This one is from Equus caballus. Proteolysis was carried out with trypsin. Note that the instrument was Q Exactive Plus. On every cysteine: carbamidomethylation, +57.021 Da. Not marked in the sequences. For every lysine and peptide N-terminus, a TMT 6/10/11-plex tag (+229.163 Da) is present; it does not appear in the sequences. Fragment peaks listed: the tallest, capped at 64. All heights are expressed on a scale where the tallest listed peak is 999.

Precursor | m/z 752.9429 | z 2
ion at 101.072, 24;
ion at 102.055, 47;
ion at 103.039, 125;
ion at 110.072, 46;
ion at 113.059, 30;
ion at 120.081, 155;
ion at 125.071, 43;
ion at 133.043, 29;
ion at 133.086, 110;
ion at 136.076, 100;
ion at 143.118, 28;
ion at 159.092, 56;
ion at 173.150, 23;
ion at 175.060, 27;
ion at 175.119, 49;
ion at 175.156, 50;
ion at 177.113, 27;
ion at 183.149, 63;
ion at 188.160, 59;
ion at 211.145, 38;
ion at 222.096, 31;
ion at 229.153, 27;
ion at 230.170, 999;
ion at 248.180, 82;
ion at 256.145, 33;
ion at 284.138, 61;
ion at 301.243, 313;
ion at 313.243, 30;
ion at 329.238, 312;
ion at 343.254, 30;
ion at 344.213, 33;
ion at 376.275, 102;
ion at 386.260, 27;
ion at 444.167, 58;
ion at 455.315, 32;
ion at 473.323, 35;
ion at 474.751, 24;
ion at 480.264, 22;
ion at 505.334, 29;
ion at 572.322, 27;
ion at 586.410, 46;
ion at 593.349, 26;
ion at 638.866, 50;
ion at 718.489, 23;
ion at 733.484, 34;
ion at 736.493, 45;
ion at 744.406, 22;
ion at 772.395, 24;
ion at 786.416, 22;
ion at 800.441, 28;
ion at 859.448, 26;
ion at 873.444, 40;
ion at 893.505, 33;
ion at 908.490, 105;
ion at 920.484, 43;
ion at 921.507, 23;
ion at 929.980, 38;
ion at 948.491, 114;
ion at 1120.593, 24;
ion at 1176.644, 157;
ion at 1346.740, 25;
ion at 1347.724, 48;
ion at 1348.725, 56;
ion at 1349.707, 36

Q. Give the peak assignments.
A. 229.153 y2, 586.410 y3, 733.484 y4, 893.505 y5, 1176.644 y7, 329.238 b1, 772.395 b4, 638.866 b6 2+, 211.145 y2-H2O, 301.243 a1, 744.406 a4, 444.167 internal PWC, 948.491 internal PWCFK, 120.081 imm F, 133.043 imm C(cam), 159.092 imm W, 230.170 intact tag

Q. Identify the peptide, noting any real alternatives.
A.
* VPWCFKPL (confidence 98%)

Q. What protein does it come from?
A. Trefoil factor 3 (TFF3, F7DVQ8), residues 66 to 73.